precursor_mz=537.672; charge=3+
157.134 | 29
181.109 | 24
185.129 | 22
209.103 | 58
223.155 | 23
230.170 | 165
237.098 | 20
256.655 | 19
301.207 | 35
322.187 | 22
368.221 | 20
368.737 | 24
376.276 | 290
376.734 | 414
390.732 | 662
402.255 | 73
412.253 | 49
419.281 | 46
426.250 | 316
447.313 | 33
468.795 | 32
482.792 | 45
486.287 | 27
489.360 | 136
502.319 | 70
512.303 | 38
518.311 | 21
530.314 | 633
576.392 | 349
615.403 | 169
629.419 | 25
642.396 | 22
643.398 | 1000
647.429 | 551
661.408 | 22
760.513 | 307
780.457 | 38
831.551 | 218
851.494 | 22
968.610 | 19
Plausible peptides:
#1 [TMT6plex]-ATQLHAIASLK[TMT6plex]	confident
Molecular formula: C67[13C]8H129N17[15N]2O19; Theoretical neutral mass: 1609.9921 Da; Intensity explained: 88%; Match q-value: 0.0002; Observed mass: 1609.994 Da; Order not fixed by the main ion series: none
Peak identities: b4 (643.398), b5++ (390.732), b3 (530.314), y4 (647.429), y3 (576.392), b6++ (426.250), y5 (760.513), y1 (376.276), y6 (831.551), a4 (615.403), cleaved tag (230.170), y2 (489.360), b2 (402.255), a3 (502.319), internal HA (209.103), b7++ (482.792), b3-H2O (512.303), b5 (780.457), b1 (301.207), internal AI-CO (157.134), y4-H2O (629.419), internal HA-CO (181.109), internal AI (185.129), b6 (851.494), internal LHA (322.187), b8++ (518.311), y7 (968.610)

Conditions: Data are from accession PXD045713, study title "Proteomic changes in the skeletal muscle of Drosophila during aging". The material is from Drosophila melanogaster. Sample details: run type: fraction series; strain: w1118; material: thorax (skeletal muscle), male; mixed conditions: age 1 week and 8 weeks; fraction: 8. Cleavage enzyme: trypsin. Note that the data were acquired on Orbitrap Fusion with HCD fragmentation.